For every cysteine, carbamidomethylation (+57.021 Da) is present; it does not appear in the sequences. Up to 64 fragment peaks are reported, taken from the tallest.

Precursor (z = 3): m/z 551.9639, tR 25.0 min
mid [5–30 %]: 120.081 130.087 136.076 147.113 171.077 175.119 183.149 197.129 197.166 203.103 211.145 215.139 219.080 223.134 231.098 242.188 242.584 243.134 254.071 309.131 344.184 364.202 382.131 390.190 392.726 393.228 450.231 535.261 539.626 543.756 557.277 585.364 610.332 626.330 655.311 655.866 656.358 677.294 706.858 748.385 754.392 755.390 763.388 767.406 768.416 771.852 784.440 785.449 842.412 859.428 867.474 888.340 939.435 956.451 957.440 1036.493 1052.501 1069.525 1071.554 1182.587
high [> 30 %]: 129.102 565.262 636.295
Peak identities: y_1-H2O at 129.102, y_1-NH3 at 130.087, y_1 at 147.113, b_2 at 242.188, TE(+14.02)V internal at 344.184, y_9++ at 535.261, b_5 at 585.364, y_5 at 626.330, y_12++ at 706.858, b_13++ at 754.392, y_13++ at 763.388, y_7 at 842.412, y_8-NH3 at 939.435, y_8 at 956.451, y_9-NH3 at 1052.501, y_9 at 1069.525
Sequence: KLTE(+14.02)VINTDHENVK
Match probability: 85%
Modified residues: methylation on E4
Chemical formula: C71H120N20O25
Mass error: -2.1 ppm
Matched intensity: 35%
Backbone bonds with an ion: 7 of 13
Neutral mass: 1652.870 Da
Stretches of unproven order: T3-V5, T8-D9, H10-V13

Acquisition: Proteolytic enzyme: trypsin. MS instrument: Q Exactive HF.